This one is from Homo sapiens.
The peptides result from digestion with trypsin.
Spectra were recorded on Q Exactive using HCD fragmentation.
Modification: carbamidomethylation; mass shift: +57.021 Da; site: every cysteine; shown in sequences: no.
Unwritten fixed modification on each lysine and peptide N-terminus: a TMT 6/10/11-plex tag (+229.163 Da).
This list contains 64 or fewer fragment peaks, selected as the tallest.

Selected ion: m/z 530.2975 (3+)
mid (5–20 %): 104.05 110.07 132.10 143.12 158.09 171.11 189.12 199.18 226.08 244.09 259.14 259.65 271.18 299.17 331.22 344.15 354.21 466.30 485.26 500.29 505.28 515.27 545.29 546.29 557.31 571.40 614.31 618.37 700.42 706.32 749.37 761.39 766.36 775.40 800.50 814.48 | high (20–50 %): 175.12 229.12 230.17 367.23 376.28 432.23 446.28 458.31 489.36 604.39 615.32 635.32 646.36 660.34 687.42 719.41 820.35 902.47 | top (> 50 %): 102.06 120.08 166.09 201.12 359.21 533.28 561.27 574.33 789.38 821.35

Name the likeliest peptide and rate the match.
ESSIENEIAVLR
Probability correct: 99%

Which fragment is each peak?
102.06 -> Imm-E, 158.09 -> y1-NH3, 175.12 -> y1, 230.17 -> tag ion, 271.18 -> y2-NH3, 331.22 -> a1, 359.21 -> b1, 458.31 -> y4, 505.28 -> a3, 515.27 -> b3-H2O, 533.28 -> b3, 571.40 -> y5, 618.37 -> a4, 646.36 -> b4, 775.40 -> b5, 814.48 -> y7

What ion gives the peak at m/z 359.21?
Peak m/z 359.21 -> b1: the first residue (E), charge 1+.

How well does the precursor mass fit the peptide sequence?
The m/z should be 530.2963 in theory, so the error is +2.3 ppm.